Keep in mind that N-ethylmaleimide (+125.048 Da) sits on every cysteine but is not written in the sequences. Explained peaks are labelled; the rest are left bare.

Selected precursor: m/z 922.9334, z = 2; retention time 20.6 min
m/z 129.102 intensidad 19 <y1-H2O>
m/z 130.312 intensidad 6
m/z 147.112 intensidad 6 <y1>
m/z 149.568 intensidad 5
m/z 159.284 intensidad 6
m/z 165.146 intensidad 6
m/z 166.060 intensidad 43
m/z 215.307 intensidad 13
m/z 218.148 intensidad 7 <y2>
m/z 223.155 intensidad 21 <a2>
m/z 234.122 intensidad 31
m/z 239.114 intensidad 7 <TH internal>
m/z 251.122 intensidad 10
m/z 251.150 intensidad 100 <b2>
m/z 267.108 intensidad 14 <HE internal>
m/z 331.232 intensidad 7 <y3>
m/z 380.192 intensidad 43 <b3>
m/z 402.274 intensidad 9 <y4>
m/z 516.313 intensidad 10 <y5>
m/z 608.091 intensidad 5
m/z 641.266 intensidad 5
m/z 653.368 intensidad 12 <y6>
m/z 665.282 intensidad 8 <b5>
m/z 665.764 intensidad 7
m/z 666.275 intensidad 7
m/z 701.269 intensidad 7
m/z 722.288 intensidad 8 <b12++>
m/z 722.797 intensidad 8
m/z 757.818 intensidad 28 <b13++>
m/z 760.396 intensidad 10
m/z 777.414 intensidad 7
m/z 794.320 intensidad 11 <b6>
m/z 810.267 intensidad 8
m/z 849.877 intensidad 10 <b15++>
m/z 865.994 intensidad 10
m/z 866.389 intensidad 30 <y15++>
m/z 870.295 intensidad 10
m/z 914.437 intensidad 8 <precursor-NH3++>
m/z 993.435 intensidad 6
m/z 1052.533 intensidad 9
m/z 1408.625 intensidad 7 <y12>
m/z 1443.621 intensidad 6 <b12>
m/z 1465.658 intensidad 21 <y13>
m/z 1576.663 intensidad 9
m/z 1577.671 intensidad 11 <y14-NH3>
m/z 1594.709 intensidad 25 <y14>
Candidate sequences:
1) IHEGCEEPATHNALAK 99%
Modified residues: only the fixed ones; Molecular formula: C78H121N23O27S; Calculated mass: 1843.8523 Da; Precursor error: -0.0 ppm; Intensity explained: 65%; Protein match: Clathrin heavy chain 1 (Cltc, P11442); Location: 866-881; Precursor neutral mass: 1843.852 Da; Stretches of unproven order: E7-T10

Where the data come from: Source organism: Rattus norvegicus. Recorded for this sample: material: cardiac mitochondria; treatment: ex vivo ischemia-reperfusion; medium: hyperglycemic Krebs-Henseleit buffer. The proteins underwent trypsin digestion. Instrument | Q Exactive HF.